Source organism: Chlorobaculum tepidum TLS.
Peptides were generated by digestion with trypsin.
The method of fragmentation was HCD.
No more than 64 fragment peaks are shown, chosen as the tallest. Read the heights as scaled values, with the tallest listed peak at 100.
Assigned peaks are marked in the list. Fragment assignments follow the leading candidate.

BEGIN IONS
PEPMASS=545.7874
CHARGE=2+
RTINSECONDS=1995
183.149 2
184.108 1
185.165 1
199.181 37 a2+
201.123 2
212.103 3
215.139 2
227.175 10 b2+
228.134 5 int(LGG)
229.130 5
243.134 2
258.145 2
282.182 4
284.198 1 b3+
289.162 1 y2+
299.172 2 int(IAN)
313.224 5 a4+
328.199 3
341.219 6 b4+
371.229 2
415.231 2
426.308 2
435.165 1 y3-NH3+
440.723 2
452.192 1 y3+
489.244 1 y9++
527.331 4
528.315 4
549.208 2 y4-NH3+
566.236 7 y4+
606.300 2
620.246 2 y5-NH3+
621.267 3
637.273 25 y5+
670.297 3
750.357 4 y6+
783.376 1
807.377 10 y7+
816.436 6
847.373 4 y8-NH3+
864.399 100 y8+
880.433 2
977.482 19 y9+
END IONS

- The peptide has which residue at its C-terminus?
  Residue: arginine (R).

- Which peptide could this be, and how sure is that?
  #1 ILGGIANM(diox)NR	90%

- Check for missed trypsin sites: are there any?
  Zero.

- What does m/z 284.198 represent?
  m/z 284.198 = b3+; the first 3 residues (ILG), charge 1+.

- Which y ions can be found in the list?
  y2, y3, y4, y5, y6, y7, y8 and y9.